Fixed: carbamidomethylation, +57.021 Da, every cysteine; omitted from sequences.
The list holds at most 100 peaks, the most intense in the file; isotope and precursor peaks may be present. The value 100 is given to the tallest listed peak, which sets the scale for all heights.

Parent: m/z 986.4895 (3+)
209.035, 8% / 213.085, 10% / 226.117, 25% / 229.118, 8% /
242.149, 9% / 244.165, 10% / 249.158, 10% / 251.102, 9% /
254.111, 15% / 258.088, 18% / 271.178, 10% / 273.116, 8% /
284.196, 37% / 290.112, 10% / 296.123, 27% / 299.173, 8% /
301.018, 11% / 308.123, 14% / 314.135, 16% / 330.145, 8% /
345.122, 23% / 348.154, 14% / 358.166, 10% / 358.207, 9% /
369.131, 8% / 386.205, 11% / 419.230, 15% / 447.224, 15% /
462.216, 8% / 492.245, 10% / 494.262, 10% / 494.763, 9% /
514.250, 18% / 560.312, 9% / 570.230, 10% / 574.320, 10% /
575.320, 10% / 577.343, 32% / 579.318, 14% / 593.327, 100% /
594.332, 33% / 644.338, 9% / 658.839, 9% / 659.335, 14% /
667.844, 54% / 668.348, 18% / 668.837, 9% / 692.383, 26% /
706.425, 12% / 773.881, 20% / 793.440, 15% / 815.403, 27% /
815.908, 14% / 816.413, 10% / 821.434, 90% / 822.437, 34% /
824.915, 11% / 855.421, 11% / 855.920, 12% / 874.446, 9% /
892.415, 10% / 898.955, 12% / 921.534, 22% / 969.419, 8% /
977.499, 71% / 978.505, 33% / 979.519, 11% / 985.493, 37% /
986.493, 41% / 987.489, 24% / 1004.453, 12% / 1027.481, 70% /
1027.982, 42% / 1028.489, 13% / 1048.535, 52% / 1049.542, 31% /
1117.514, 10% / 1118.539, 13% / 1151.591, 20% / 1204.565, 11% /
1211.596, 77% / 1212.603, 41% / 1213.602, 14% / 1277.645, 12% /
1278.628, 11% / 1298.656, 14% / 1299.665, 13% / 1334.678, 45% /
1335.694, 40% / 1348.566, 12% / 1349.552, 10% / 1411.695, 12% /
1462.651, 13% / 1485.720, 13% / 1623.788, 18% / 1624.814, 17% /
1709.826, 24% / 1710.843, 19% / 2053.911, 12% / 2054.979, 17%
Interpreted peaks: 577.34 y(5)+, 977.50 y(9)+, 1048.54 y(10)+ +A, 1211.60 y(11)+ +Y, 1623.79 y(15)+, 579.32 b(4)+, 821.43 b(6)+ +LE, 1334.68 b(11)+, 667.84 b(11)++, 773.88 b(13)++ +PD, 560.31 y(5)-NH3+, 494.26 b(8)-H2O++, 658.84 b(11)-H2O++, 659.34 b(11)-NH3++, 815.40 b(14)-H2O++, 793.44 a(6)+, 986.49 prec+++, 296.12 internal EPS-H2O, 314.14 internal EPS, 514.25 internal PSLTD, 494.76 b(8)-H2O++ isotope, 668.35 b(11)++ isotope, 815.91 b(14)-H2O++ isotope, 816.41 b(14)-H2O++ 2nd isotope, 822.44 b(6)+ isotope, 978.51 y(9)+ isotope, 1049.54 y(10)+ isotope, 1212.60 y(11)+ isotope, 1213.60 y(11)+ 2nd isotope
Possible sequences: {"RVWHLEPSLTDPDTVYAGVEDAALFR": "90%"}
Calculated monoisotopic mass: 2956.4719 Da; Backbone bonds with an ion: 8 of 25; Protein match: Exo-alpha-sialidase (NITMOv2_0447, A0A0K2G7E8); Organism: Nitrospira moscoviensis; Precursor neutral mass: 2956.447 Da

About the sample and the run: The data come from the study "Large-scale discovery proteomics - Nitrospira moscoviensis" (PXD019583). The sample derives from Nitrospira moscoviensis. The sample: run type: fraction series; strain: M-1; genome: NZ_CP011801.1; material: cells; medium: NOB mineral salts medium with nitrite; setting: membrane bioreactor, steady state; extract: soluble protein fraction, high pH reversed-phase fractionated; fraction: high pH fraction 6. Digestion of the proteins employed trypsin. Analysis was carried out on Q Exactive.